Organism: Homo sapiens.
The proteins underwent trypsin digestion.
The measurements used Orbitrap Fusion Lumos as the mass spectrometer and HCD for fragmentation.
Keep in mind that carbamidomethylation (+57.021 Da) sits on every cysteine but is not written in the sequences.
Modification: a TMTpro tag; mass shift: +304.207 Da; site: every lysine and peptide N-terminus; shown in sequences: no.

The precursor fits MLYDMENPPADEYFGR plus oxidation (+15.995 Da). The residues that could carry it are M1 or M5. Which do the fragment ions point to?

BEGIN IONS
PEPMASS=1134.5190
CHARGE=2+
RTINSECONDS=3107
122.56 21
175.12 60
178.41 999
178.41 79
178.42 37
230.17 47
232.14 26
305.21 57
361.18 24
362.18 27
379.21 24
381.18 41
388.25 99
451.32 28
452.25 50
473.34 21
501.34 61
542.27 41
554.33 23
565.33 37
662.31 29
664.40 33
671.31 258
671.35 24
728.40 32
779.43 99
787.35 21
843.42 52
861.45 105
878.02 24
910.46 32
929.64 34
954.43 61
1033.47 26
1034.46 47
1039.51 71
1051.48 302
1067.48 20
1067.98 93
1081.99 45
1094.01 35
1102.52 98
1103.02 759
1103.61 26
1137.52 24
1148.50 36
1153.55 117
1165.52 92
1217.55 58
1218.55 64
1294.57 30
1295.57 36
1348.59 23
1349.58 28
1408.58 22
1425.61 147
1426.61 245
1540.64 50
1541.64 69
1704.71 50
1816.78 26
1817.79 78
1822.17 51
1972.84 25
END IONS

Ion evidence (b1 at 452.25, b4 at 843.42 and y12 at 1425.61) fits M1, not M5. The residue carrying it is M1: M(ox)LYDMENPPADEYFGR.

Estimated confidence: 0.99
Assigned peaks: 175.12 = y1, 232.14 = y2, 305.21 = whole tag, 362.18 = y3-NH3, 379.21 = y3, 381.18 = int(PPAD), 452.25 = b1, 501.34 = b2-CH4SO, 542.27 = y4, 565.33 = b2, 664.40 = b3-CH4SO, 671.31 = y5, 728.40 = b3, 779.43 = b4-CH4SO, 843.42 = b4, 910.46 = b5-CH4SO, 954.43 = y8, 1033.47 = y9-H2O, 1034.46 = y9-NH3, 1039.51 = b6-CH4SO, 1051.48 = y9, 1102.52 = prec-CH4SO²⁺, 1148.50 = y10-NH3, 1153.55 = b7-CH4SO, 1165.52 = y10, 1217.55 = b7, 1218.55 = b7 M+1, 1294.57 = y11, 1295.57 = y11 M+1, 1408.58 = y12-NH3, 1425.61 = y12, 1426.61 = y12 M+1, 1540.64 = y13, 1541.64 = y13 M+1, 1816.78 = y15